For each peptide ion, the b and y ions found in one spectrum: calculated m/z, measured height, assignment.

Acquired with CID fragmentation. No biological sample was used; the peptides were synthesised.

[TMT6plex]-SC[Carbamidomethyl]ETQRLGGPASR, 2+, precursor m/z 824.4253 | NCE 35
(317.202 12) = b1;
(430.241 12) = y4;
(477.233 15) = b2;
(487.262 15) = y5;
(496.245 6) = b6(2+);
(521.791 18) = y10(2+);
(544.284 29) = y6;
(581.298 6) = b8(2+);
(586.313 6) = y11(2+);
(606.275 56) = b3;
(609.809 3) = b9(2+);
(657.368 56) = y7;
(658.335 21) = b10(2+);
(666.328 15) = y12(2+);
(693.854 29) = b11(2+);
(707.323 15) = b4;
(737.370 100) = b12(2+);
(835.382 15) = b5;
(941.528 3) = y9;
(991.483 26) = b6;
(1042.575 35) = y10;
(1104.567 9) = b7;
(1161.588 9) = b8;
(1171.618 6) = y11;
(1218.610 12) = b9;
(1315.663 6) = b10;
(1386.700 6) = b11;
(1473.732 35) = b12

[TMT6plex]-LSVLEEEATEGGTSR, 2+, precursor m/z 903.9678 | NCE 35
(343.254 3) = b1;
(430.286 3) = b2;
(529.355 5) = b3;
(732.844 2) = y14(2+);
(778.369 1) = y8;
(907.412 40) = y9;
(1029.567 74) = b7;
(1036.454 75) = y10;
(1100.604 41) = b8;
(1165.497 72) = y11;
(1201.651 22) = b9;
(1278.581 89) = y12;
(1330.694 42) = b10;
(1377.649 32) = y13;
(1387.715 10) = b11;
(1444.737 8) = b12;
(1464.681 100) = y14;
(1545.785 5) = b13;
(1632.817 12) = b14

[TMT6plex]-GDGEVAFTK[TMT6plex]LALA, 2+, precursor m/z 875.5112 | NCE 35
(287.192 1) = b1;
(402.219 16) = b2;
(459.240 3) = b3;
(588.283 24) = b4;
(646.395 2) = y10(2+);
(674.906 5) = y11(2+);
(682.385 42) = b9(2+);
(687.351 43) = b5;
(738.927 71) = b10(2+);
(744.518 26) = y5;
(758.388 12) = b6;
(774.445 100) = b11(2+);
(830.987 66) = b12(2+);
(845.566 8) = y6;
(905.457 8) = b7;
(992.634 10) = y7;
(1006.504 4) = b8;
(1063.671 12) = y8;
(1162.740 8) = y9;
(1291.782 1) = y10;
(1348.804 14) = y11;
(1463.831 1) = y12

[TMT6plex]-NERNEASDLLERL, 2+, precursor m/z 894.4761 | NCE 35
(288.203 5) = y2;
(344.213 5) = b1;
(417.246 5) = y3;
(472.243 5) = b6(2+);
(473.256 9) = b2;
(515.759 2) = b7(2+);
(530.330 27) = y4;
(573.273 23) = b8(2+);
(629.357 11) = b3;
(643.414 93) = y5;
(658.352 11) = y11(2+);
(686.357 9) = b10(2+);
(722.873 7) = y12(2+);
(743.400 7) = b4;
(750.878 14) = b11(2+);
(758.441 5) = y6;
(828.929 64) = b12(2+);
(845.473 9) = y7;
(872.442 27) = b5;
(916.510 16) = y8;
(943.479 2) = b6;
(1030.511 2) = b7;
(1045.552 2) = y9;
(1145.538 100) = b8;
(1159.595 9) = y10;
(1258.623 5) = b9;
(1315.696 2) = y11;
(1371.707 5) = b10;
(1444.739 7) = y12;
(1500.749 14) = b11

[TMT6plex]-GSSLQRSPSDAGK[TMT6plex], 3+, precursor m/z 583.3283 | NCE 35
(287.192 1) = b1;
(353.700 2) = y5(2+);
(376.276 6) = y1;
(402.227 4) = y6(2+);
(429.753 12) = b6(2+);
(433.297 6) = y2;
(445.743 2) = y7(2+);
(461.256 3) = b3;
(473.269 11) = b7(2+);
(504.334 58) = y3;
(521.796 2) = b8(2+);
(523.793 2) = y8(2+);
(565.312 20) = b9(2+);
(574.340 60) = b4;
(619.361 4) = y4;
(622.825 100) = b10(2+);
(644.365 1) = y10(2+);
(658.344 2) = b11(2+);
(686.855 2) = b12(2+);
(687.881 3) = y11(2+);
(702.398 6) = b5;
(706.393 3) = y5;
(731.397 3) = y12(2+);
(803.446 11) = y6;
(890.478 5) = y7

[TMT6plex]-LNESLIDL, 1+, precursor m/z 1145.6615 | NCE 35
(343.254 6) = b1;
(360.213 1) = y3;
(457.297 16) = b2;
(560.329 2) = y5;
(586.340 45) = b3;
(673.372 56) = b4;
(689.372 1) = y6;
(786.456 100) = b5;
(803.415 2) = y7;
(899.540 83) = b6;
(1014.567 99) = b7

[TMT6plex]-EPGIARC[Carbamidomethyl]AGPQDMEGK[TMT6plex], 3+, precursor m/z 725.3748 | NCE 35
(359.213 24) = b1;
(376.276 3) = y1;
(427.258 4) = b6(2+);
(433.297 18) = y2;
(507.274 2) = b7(2+);
(513.287 3) = b3;
(517.263 2) = y7(2+);
(542.792 2) = b8(2+);
(562.340 9) = y3;
(571.303 2) = b9(2+);
(626.371 6) = b4;
(661.308 1) = y10(2+);
(683.859 6) = b11(2+);
(693.380 55) = y4;
(697.408 5) = b5;
(739.358 2) = y11(2+);
(741.372 67) = b12(2+);
(774.877 2) = y12(2+);
(806.892 4) = b13(2+);
(808.407 8) = y5;
(831.419 3) = y13(2+);
(859.929 3) = y14(2+);
(871.414 13) = b14(2+);
(899.924 6) = b15(2+);
(908.456 100) = y15(2+);
(1033.519 3) = y7;
(1090.540 4) = y8;
(1141.599 1) = b9;
(1161.577 2) = y9;
(1321.608 1) = y10;
(1481.737 1) = b12;
(1661.830 1) = y13

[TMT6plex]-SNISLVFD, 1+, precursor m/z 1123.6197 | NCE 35
(431.245 6) = b2;
(544.329 11) = b3;
(631.361 22) = b4;
(744.445 55) = b5;
(843.514 100) = b6;
(990.582 50) = b7

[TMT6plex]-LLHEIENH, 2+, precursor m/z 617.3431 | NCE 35
(270.120 21) = y2;
(343.254 10) = b1;
(361.724 16) = b4(2+);
(399.162 16) = y3;
(418.266 14) = b5(2+);
(446.220 1) = y7(2+);
(456.338 17) = b2;
(482.787 31) = b6(2+);
(512.246 27) = y4;
(539.808 97) = b7(2+);
(593.397 29) = b3;
(641.289 8) = y5;
(722.440 49) = b4;
(778.348 12) = y6;
(835.524 49) = b5;
(891.432 9) = y7;
(964.567 77) = b6;
(1078.609 100) = b7

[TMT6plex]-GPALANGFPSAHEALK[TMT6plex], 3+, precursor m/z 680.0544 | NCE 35
(287.192 2) = b1;
(345.223 3) = y4(2+);
(376.276 42) = y1;
(384.244 1) = b2;
(413.753 28) = y5(2+);
(449.271 4) = y6(2+);
(455.282 5) = b3;
(489.360 40) = y2;
(492.787 4) = y7(2+);
(541.314 100) = y8(2+);
(560.397 76) = y3;
(568.366 21) = b4;
(614.848 9) = y9(2+);
(639.403 17) = b5;
(643.359 16) = y10(2+);
(689.440 49) = y4;
(700.380 3) = y11(2+);
(735.899 5) = y12(2+);
(739.883 72) = b13(2+);
(753.446 14) = b6;
(775.402 43) = b14(2+);
(792.441 4) = y13(2+);
(810.467 42) = b7;
(826.498 42) = y5;
(827.959 13) = y14(2+);
(831.944 21) = b15(2+);
(876.486 5) = y15(2+);
(897.536 8) = y6;
(957.536 96) = b8;
(984.568 10) = y7;
(1081.620 34) = y8;
(1141.620 5) = b10;
(1212.657 17) = b11

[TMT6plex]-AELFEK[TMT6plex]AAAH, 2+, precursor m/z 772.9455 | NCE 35
(227.114 1) = y2;
(298.151 1) = y3;
(301.207 5) = b1;
(369.188 2) = y4;
(430.250 39) = b2;
(501.782 11) = y7(2+);
(543.334 9) = b3;
(558.324 2) = y8(2+);
(588.855 14) = b6(2+);
(622.845 6) = y9(2+);
(624.374 19) = b7(2+);
(659.892 59) = b8(2+);
(690.402 10) = b4;
(695.411 100) = b9(2+);
(726.446 13) = y5;
(819.445 13) = b5;
(855.489 6) = y6;
(1002.557 9) = y7;
(1115.641 10) = y8;
(1176.703 4) = b6;
(1244.684 4) = y9;
(1247.740 5) = b7;
(1318.777 8) = b8;
(1389.814 24) = b9

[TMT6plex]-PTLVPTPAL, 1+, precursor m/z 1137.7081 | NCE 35
(428.271 9) = b2;
(498.292 1) = y5;
(541.355 35) = b3;
(640.423 100) = b4;
(737.476 1) = b5;
(838.524 22) = b6;
(1006.613 14) = b8

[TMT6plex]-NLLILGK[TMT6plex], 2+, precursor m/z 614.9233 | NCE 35
(344.213 37) = b1;
(376.276 22) = y1;
(433.297 83) = y2;
(457.297 64) = b2;
(546.381 100) = y3;
(570.381 98) = b3;
(659.465 92) = y4;
(683.465 86) = b4;
(772.549 69) = y5;
(796.549 53) = b5;
(853.571 17) = b6;
(885.633 31) = y6

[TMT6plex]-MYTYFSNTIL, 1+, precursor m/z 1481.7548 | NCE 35
(524.274 10) = b2;
(625.322 17) = b3;
(788.385 35) = b4;
(935.453 52) = b5;
(1022.485 28) = b6;
(1136.528 42) = b7;
(1237.576 90) = b8;
(1350.660 100) = b9